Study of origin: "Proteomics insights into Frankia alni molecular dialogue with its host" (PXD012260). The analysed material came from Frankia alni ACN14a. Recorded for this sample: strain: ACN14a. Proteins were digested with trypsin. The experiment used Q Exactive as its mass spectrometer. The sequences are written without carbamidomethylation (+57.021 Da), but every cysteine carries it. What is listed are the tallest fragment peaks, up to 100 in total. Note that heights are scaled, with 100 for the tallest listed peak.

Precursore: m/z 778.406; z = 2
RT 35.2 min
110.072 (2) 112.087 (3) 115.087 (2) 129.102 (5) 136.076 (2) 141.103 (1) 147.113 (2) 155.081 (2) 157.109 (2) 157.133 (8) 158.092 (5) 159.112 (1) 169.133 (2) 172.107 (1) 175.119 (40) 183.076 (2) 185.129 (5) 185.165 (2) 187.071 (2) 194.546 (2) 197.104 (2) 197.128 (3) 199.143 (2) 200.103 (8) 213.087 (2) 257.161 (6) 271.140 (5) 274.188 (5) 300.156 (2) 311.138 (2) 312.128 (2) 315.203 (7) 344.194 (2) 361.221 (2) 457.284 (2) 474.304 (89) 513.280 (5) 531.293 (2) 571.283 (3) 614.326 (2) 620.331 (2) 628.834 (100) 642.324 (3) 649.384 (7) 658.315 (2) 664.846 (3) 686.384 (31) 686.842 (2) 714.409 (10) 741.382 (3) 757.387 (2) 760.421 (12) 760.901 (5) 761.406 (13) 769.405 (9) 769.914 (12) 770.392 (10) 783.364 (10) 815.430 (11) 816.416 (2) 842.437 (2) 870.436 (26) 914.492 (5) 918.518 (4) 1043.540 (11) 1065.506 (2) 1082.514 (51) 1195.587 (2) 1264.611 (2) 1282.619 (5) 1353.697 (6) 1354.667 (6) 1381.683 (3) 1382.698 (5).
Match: ALDGREVEPDLSVR (confident)
Chemical formula: C65H110N20O24 | Share of listed intensity explained: 71% | Bond coverage: 10 of 13 | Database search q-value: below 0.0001 | From protein: Serine/threonine specific protein phosphatase (pphA, Q0RB14)
Matched peaks: {"R-NH3 immonium": 112.09, "y1-H2O": 157.11, "a2": 157.13, "y1-NH3": 158.09, "y1": 175.12, "b2": 185.13, "internal PD": 213.09, "y2-NH3": 257.16, "y2": 274.19, "b3": 300.16, "y3-NH3": 344.19, "y3": 361.22, "y4": 474.30, "b5": 513.28, "a6": 614.33, "y11++": 628.83, "b6": 642.32, "y6": 686.38, "prec-H2O++": 769.41, "y7": 815.43, "a8": 842.44, "b8": 870.44, "y8": 914.49, "y9": 1043.54, "b10": 1082.51, "b11": 1195.59, "b12-H2O": 1264.61, "b12": 1282.62, "y12-NH3": 1354.67}